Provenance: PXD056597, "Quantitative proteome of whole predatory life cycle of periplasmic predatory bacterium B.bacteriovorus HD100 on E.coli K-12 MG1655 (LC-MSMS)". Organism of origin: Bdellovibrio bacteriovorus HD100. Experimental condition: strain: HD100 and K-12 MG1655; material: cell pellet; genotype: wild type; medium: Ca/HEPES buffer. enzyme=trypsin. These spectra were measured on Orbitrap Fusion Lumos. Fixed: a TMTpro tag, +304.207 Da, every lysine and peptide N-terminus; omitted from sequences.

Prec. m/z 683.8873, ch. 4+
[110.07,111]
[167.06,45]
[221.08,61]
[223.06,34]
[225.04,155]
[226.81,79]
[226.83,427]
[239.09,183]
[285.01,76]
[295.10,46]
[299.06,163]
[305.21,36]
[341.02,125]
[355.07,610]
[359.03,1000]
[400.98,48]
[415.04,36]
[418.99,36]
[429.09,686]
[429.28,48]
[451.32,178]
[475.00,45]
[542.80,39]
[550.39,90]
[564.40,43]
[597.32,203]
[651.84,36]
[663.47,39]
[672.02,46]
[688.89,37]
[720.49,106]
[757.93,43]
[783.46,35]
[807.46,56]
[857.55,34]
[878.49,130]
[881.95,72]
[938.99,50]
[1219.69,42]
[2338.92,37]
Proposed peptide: YEPLAVLEHYQDLHGLVK
Probability: 0.99
PTMs: only the fixed ones; Molecular formula: C115[13C]14H200N26[15N]4O34; Precursor error: +0.2 ppm; Bonds covered: 11 of 17; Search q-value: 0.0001; Protein: phosphoglycolate phosphatase (pgp, Q6MQT1); Species: Bdellovibrio bacteriovorus; Neutral mass: 2731.520 Da; Residues the ladder does not order: Y1-E2, P3-L4, V6-E8, Y10-D12
Fragment ions: 451.32 -> y1, 550.39 -> y2, 663.47 -> y3, 720.49 -> y4, 857.55 -> y5, 429.28 -> y5^2, 688.89 -> y9^2, 597.32 -> b2, 807.46 -> b4, 878.49 -> b5, 1219.69 -> b8, 881.95 -> b12^2, 110.07 -> imm(H), 305.21 -> cleaved tag